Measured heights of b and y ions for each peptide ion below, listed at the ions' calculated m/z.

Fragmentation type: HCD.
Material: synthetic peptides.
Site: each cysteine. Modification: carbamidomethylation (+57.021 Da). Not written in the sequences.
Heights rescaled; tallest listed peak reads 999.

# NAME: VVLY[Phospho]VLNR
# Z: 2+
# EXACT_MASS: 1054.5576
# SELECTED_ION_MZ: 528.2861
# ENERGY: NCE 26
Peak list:
175.12 = 30 [y1]
199.14 = 400 [b2]
289.16 = 80 [y2]
312.23 = 40 [b3]
402.25 = 60 [y3]
429.22 = 709 [y6++]
478.75 = 190 [y7++]
501.31 = 110 [y4]
555.26 = 50 [b4]
654.33 = 20 [b5]
744.34 = 320 [y5]
767.41 = 10 [b6]
857.43 = 999 [y6]
956.50 = 60 [y7]

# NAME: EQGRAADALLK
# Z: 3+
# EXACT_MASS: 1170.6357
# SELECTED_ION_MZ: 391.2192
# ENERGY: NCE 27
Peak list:
147.11 = 460 [y1]
187.14 = 20 [y3++]
222.66 = 20 [y4++]
258.11 = 70 [b2]
260.20 = 509 [y2]
280.18 = 10 [y5++]
373.28 = 260 [y3]
400.19 = 10 [b8++]
429.26 = 80 [y8++]
444.32 = 350 [y4]
457.77 = 999 [y9++]
471.23 = 130 [b4]
521.80 = 150 [y10++]
542.27 = 80 [b5]
559.34 = 599 [y5]
630.38 = 120 [y6]
701.42 = 70 [y7]
799.37 = 40 [b8]
912.45 = 20 [b9]

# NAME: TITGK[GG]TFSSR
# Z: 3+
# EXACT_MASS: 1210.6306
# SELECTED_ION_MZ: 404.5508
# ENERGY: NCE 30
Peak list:
175.12 = 100 [y1]
215.14 = 210 [b2]
262.15 = 90 [y2]
316.19 = 30 [b3]
349.18 = 440 [y3]
420.22 = 180 [y6++]
448.73 = 90 [y7++]
496.25 = 549 [y4]
499.26 = 120 [y8++]
597.30 = 999 [y5]
839.44 = 120 [y6]
896.46 = 80 [y7]

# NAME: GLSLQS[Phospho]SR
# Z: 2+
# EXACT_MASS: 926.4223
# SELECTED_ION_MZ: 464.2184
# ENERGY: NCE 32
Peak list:
171.11 = 589 [b2]
175.12 = 300 [y1]
258.14 = 999 [b3]
262.15 = 330 [y2]
279.11 = 80 [y4++]
335.65 = 120 [y5++]
429.15 = 180 [y3]
557.21 = 120 [y4]
670.29 = 130 [y5]
757.32 = 500 [y6]

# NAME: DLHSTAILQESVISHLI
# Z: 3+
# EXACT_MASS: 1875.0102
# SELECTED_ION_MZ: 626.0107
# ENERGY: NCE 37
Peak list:
132.10 = 80 [y1]
245.19 = 50 [y2]
366.18 = 370 [b3]
382.24 = 320 [y3]
426.23 = 90 [b8++]
453.21 = 140 [b4]
469.28 = 350 [y4]
554.26 = 140 [b5]
582.36 = 300 [y5]
625.29 = 929 [b6]
681.43 = 100 [y6]
738.38 = 999 [b7]
768.46 = 200 [y7]
851.46 = 260 [b8]
897.50 = 150 [y8]
979.52 = 80 [b9]
1025.56 = 50 [y9]

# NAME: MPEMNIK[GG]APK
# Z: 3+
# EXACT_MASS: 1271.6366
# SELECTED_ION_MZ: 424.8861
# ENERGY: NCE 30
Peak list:
147.11 = 250 [y1]
229.10 = 50 [b2]
244.17 = 999 [y2]
279.17 = 30 [y4++]
315.20 = 739 [y3]
335.72 = 30 [y5++]
358.14 = 430 [b3]
489.18 = 120 [b4]
557.34 = 659 [y4]
571.31 = 320 [y9++]
603.23 = 390 [b5]
670.42 = 130 [y5]
716.31 = 130 [b6]
784.47 = 130 [y6]
915.51 = 240 [y7]
1044.55 = 110 [y8]

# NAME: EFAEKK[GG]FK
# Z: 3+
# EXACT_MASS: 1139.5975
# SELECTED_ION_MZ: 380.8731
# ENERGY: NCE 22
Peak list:
147.11 = 60 [y1]
268.66 = 10 [y3++]
277.12 = 20 [b2]
294.18 = 100 [y2]
332.71 = 120 [y4++]
397.23 = 150 [y5++]
432.75 = 999 [y6++]
506.28 = 130 [y7++]
536.32 = 60 [y3]
664.41 = 50 [y4]

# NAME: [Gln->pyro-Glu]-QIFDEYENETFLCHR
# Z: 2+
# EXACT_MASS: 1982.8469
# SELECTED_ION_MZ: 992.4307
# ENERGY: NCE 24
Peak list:
175.12 = 350 [y1]
312.18 = 500 [y2]
372.19 = 120 [b3]
472.21 = 999 [y3]
487.22 = 559 [b4]
538.75 = 60 [y8++]
585.29 = 609 [y4]
603.27 = 50 [y9++]
616.26 = 859 [b5]
684.80 = 440 [y10++]
732.36 = 559 [y5]
749.33 = 859 [y11++]
779.32 = 380 [b6]
806.84 = 390 [y12++]
833.41 = 769 [y6]
880.37 = 350 [y13++]
908.37 = 200 [b7]
962.45 = 400 [y7]
1022.41 = 50 [b8]
1076.49 = 869 [y8]
1151.45 = 420 [b9]
1205.54 = 689 [y9]
1252.50 = 90 [b10]
1368.60 = 420 [y10]
1497.64 = 90 [y11]
1512.65 = 40 [b12]
1612.67 = 40 [y12]
1809.74 = 50 [b14]

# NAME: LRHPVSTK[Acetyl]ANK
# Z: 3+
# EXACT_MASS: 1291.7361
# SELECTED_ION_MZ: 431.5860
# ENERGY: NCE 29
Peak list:
147.11 = 100 [y1]
204.13 = 80 [b3++]
252.66 = 80 [b4++]
261.16 = 130 [y2]
270.19 = 280 [b2]
302.19 = 210 [b5++]
332.19 = 140 [y3]
345.71 = 80 [b6++]
407.25 = 979 [b3]
443.75 = 240 [y8++]
481.28 = 110 [b8++]
502.30 = 130 [y4]
504.30 = 40 [b4]
512.28 = 10 [y9++]
516.80 = 60 [b9++]
573.82 = 30 [b10++]
590.33 = 20 [y10++]
603.35 = 200 [y5]
690.38 = 999 [y6]
789.45 = 130 [y7]
791.45 = 40 [b7]
886.50 = 40 [y8]
961.56 = 20 [b8]